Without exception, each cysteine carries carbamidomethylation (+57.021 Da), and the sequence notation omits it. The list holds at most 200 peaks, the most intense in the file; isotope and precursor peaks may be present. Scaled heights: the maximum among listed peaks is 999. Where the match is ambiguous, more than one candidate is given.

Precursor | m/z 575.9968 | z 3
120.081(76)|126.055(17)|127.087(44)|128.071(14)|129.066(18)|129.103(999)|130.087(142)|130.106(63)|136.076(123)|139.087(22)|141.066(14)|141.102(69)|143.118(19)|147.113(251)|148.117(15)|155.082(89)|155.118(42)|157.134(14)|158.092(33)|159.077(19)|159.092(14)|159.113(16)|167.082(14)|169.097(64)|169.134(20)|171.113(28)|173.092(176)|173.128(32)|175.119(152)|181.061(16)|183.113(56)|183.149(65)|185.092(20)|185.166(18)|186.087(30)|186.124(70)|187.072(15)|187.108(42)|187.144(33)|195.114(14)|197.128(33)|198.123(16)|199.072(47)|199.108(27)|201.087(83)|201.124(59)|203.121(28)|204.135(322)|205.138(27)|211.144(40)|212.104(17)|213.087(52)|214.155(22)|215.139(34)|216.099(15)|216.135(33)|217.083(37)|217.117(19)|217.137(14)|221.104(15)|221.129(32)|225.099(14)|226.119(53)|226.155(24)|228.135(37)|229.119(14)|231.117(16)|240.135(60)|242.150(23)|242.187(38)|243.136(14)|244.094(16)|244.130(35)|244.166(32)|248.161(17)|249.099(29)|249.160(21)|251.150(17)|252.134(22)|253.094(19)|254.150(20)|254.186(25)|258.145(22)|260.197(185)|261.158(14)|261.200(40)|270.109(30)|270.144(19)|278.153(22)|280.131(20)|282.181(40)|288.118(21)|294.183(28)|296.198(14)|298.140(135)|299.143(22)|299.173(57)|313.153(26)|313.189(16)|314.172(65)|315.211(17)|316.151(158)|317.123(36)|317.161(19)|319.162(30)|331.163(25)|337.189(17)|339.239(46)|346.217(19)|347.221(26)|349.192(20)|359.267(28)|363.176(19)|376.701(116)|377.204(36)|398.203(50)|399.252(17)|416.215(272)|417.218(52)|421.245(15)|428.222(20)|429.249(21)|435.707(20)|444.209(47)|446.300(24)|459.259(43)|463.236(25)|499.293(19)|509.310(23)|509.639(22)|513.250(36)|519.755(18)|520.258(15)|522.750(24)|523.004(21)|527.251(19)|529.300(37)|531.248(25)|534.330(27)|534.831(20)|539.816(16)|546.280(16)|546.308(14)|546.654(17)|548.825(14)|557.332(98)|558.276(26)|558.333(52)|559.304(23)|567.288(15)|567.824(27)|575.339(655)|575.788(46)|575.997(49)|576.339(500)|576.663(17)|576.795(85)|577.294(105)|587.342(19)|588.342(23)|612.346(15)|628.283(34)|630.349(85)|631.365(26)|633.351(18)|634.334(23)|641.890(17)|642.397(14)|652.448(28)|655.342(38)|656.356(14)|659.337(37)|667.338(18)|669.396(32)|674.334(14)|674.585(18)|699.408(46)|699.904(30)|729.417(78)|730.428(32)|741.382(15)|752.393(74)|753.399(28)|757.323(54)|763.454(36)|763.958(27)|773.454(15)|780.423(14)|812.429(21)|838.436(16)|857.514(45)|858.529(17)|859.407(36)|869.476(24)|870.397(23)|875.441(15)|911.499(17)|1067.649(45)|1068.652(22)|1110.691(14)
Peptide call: AEKDSKPIKVTLPDGK
Certainty: secure
Monoisotopic mass: 1724.9672 Da
Matched intensity: 36%
Bond coverage: 13 of 15
Protein's organism: Homo sapiens
Precursor neutral mass: 1724.969 Da
Labelled peaks:
* 129.10 = y(1)-H2O
* 204.14 = y(2)
* 416.22 = y(4)
* 147.11 = y(1)
* 173.09 = a(2)
* 130.09 = y(1)-NH3
* 630.35 = y(6)
* 201.09 = b(2)
* 729.42 = y(7)
* 186.12 = y(2)-H2O
* 130.11 = y(1)-H2O isotope
* 417.22 = y(4) isotope
* 398.20 = y(4)-H2O
* 576.00 = precursor^3+
* 444.21 = b(4)
* 699.41 = y(13)^2+
* 339.24 = KPI internal
* 857.51 = y(8)
* 1067.65 = y(10)
* 459.26 = KDSK internal
* 187.11 = y(2)-NH3
* 529.30 = y(5)
* 659.34 = b(6)
* 763.45 = y(14)^2+
* 699.90 = y(13)^2+ isotope
* 319.16 = y(3)
* 270.11 = PDG internal
* 534.33 = y(10)^2+
* 763.96 = y(14)^2+ isotope
* 205.14 = y(2) isotope
* 313.15 = KDS-H2O internal
* 531.25 = b(5)
* 331.16 = KDS internal
* 869.48 = b(8)
* 1068.65 = y(10) isotope
* 534.83 = y(10)^2+ isotope
* 499.29 = b(9)^2+
* 641.89 = y(12)^2+
* 313.19 = SKP internal
* 539.82 = b(10)-H2O^2+
* 612.35 = y(6)-H2O
* 148.12 = y(1) isotope
* 548.83 = b(10)^2+
* 642.40 = y(12)^2+ isotope

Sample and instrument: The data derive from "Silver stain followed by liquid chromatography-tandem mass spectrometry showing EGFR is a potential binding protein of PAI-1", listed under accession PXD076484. The biological source of the sample is Homo sapiens. Sample details: strain: Panc-1; material: pancreatic ductal adenocarcinoma cells; treatment: pull-down with bait Flag-PAI-1; extract: anti-Flag immunoprecipitate. Digestion enzyme: trypsin. The instrument in this experiment was Q Exactive Plus; ions were fragmented by HCD.